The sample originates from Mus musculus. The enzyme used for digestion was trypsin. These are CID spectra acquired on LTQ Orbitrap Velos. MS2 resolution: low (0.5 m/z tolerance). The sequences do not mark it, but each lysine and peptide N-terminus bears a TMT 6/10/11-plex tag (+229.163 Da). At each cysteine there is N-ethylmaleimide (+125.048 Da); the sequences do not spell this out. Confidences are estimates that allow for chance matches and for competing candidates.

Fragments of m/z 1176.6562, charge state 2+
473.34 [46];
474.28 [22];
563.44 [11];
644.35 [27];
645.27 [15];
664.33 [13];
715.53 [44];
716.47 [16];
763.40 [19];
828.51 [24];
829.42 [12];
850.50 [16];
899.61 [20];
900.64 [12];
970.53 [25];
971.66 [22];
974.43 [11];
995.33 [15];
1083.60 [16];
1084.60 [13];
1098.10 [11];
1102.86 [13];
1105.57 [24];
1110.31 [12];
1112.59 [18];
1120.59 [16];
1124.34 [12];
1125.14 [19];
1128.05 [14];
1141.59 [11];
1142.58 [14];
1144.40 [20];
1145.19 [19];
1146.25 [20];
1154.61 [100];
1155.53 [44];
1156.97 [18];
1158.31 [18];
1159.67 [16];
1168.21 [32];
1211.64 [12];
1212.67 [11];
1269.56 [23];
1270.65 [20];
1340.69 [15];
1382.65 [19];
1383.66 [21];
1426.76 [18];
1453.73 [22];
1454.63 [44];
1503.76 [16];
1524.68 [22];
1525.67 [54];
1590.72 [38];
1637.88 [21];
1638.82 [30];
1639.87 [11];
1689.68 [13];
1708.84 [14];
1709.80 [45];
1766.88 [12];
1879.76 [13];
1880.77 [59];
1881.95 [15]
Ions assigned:
- y2+ +PK, 473.34
- y4+ +GN, 644.35
- y5+ +A, 715.53
- y6+ +L, 828.51
- y7+ +A, 899.61
- y8+ +A, 970.53
- y9+ +L, 1083.60
- y10+ +Q, 1211.64
- b3+ +FGE, 563.44
- b4+ +T, 664.33
- b5+ +V, 763.40
- b6+ +S, 850.50
- b8+ +YQ, 1141.59
- b9+ +Q, 1269.56
- b10+ +L, 1382.65
- b11+ +A, 1453.73
- b12+ +A, 1524.68
- b13+ +L, 1637.88
- b14+ +A, 1708.84
- y4+ M+1, 645.27
- y5+ M+1, 716.47
- y6+ M+1, 829.42
- y7+ M+1, 900.64
- y9+ M+1, 1084.60
- y10+ M+1, 1212.67
- b9+ M+1, 1270.65
Sequence: FGETVSYQQLAALAGNPK [confident, 99%]
Modified residues: only the fixed ones | Chemical formula: C101[13C]8H172N24[15N]2O31 | Bond coverage: 12 of 17 | Protein match: Methylated-DNA--protein-cysteine methyltransferase (Mgmt, P26187) | Protein's organism: Mus musculus | Measured neutral mass: 2351.298 Da